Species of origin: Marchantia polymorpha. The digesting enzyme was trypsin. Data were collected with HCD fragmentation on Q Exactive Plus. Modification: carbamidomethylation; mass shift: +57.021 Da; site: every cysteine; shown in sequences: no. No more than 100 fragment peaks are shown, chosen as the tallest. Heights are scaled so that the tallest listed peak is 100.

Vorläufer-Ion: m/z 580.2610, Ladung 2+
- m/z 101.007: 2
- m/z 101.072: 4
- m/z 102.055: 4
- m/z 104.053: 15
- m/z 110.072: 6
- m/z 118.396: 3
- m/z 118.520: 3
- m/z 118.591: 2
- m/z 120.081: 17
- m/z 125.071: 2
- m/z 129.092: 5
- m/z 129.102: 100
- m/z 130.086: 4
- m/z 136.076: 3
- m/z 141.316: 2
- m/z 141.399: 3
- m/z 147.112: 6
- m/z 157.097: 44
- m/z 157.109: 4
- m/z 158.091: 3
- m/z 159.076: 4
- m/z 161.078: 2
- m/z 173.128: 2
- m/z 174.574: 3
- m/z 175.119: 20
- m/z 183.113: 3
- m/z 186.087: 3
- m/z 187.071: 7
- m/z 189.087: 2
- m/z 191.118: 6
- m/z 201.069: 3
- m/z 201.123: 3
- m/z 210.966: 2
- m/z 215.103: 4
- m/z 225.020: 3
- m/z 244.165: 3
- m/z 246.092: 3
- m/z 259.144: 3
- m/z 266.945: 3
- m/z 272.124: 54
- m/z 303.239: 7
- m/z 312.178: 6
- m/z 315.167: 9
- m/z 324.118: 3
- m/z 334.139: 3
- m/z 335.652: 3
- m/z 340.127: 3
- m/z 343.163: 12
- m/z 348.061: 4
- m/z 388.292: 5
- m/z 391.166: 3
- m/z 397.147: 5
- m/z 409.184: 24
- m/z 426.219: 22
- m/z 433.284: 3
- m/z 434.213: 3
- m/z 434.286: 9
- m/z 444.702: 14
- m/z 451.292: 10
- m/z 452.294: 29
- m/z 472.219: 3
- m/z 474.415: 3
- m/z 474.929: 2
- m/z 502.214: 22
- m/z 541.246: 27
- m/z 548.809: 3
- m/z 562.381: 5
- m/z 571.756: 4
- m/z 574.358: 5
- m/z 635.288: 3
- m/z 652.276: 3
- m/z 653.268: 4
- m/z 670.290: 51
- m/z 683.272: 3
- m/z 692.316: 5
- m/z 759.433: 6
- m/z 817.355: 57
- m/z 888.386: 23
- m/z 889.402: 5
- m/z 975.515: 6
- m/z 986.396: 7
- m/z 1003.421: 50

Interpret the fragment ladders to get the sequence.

Neutral mass 1158.507 Da (precursor m/z 580.2610, 2+).

With water plus a proton (19.018) as the starting point, the y ladder from the C-terminus reads:
y1 175.119: +156.101 = R
y2 312.178: +137.059 = H
y3 426.219: +114.041 = N
y4 541.246: +115.027 = D
y5 670.290: +129.044 = E
y6 817.355: +147.065 = F
y7 888.386: +71.031 = A
y8 1003.421: +115.035 = D
From the last y ion up to MH+: 156.09 = maybe R, or G + V; order not shown

Start at 1.007 (a proton) and follow the b series from the N-terminus:
b? 157.097: +156.090 = maybe R, or G + V; order not shown
b? 272.124: +115.027 = D
b? 343.163: +71.039 = A

Sequence with mass gaps: <156.090>DAFEDNHR.

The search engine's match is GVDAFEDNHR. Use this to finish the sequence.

GV weighs 156.090, for the gap of 156.090.
Peptide mass: 1158.505 Da (calculated).

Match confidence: 99%
Ion assignments: {"y1 +R": 175.119, "y2 +H": 312.178, "y3 +N": 426.219, "y4 +D": 541.246, "y5 +E": 670.290, "y5++": 335.652, "y6 +F": 817.355, "y6++": 409.184, "y7 +A": 888.386, "y7++": 444.702, "y8 +D": 1003.421, "y8++": 502.214, "b2 +GV": 157.097, "b3 +D": 272.124, "b4 +A": 343.163, "y1-H2O": 157.109, "y1-NH3": 158.091, "y5-H2O": 652.276, "y5-NH3": 653.268, "y8-NH3": 986.396, "b5-H2O": 472.219, "a2": 129.102, "a4": 315.167, "int DA-CO": 159.076, "int DA": 187.071, "int VD": 215.103, "int DAF": 334.139, "Imm-E": 102.055, "Imm-H": 110.072, "Imm-F": 120.081}